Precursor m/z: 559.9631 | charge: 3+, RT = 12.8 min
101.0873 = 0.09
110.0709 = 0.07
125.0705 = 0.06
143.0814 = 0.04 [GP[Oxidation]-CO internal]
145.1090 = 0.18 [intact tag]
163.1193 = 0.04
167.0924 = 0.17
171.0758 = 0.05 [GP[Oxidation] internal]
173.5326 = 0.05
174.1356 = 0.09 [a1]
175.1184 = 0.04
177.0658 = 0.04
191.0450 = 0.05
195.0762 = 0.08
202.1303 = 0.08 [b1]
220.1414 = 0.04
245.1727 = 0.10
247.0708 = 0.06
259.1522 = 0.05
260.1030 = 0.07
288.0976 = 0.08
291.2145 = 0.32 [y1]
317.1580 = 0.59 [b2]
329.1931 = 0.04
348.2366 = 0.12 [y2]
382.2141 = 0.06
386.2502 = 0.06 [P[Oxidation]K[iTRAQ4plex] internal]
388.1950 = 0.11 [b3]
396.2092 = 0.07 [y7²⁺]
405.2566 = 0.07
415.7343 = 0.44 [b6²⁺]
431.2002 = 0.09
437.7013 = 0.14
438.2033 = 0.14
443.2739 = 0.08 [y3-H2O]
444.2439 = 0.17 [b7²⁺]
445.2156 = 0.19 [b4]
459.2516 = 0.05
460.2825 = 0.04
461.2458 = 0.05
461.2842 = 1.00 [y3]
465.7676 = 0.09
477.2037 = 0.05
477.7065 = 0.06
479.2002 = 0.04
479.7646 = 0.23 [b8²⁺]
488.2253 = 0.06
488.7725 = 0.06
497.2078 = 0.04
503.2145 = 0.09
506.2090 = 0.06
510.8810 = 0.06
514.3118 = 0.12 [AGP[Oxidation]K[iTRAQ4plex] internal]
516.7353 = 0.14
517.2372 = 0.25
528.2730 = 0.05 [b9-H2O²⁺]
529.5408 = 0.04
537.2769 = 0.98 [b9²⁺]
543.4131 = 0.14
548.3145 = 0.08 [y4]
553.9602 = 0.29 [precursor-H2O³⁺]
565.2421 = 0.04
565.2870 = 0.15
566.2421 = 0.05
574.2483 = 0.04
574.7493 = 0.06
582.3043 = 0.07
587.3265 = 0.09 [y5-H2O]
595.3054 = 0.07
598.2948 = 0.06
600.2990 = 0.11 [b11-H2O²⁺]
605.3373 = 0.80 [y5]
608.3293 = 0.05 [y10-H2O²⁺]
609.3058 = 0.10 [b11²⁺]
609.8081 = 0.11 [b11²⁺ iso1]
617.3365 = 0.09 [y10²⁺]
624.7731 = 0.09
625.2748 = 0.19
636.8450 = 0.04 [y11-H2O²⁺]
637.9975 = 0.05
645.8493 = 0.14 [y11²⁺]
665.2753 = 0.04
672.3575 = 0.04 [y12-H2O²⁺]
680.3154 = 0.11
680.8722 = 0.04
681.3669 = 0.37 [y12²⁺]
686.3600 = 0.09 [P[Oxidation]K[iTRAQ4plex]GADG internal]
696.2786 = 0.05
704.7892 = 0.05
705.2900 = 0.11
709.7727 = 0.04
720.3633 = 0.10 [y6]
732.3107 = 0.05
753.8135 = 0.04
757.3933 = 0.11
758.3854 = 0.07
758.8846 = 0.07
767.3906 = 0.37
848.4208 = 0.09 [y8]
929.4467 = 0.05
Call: [iTRAQ4plex]-GDAGP[Oxidation]K[iTRAQ4plex]GADGSP[Oxidation]GK[iTRAQ4plex] (90%)
Molecular formula: C61[13C]9H116N19[15N]3O25
Precursor error: -1.2 ppm
Cleavages seen: 12 of 13
Protein: Collagen alpha-1(I) chain (COL1A1, P02452)
Location: 746-759
Organism: Homo sapiens
Precursor neutral mass: 1676.867 Da

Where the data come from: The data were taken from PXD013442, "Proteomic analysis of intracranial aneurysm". This sample is of Homo sapiens origin. Conditions of this sample: material: brain vessel tissue; groups in itraq mix: control and three intracranial aneurysm subgroups (pooled). Proteins were digested with trypsin. The measurements used LTQ Orbitrap as the mass spectrometer and HCD for fragmentation.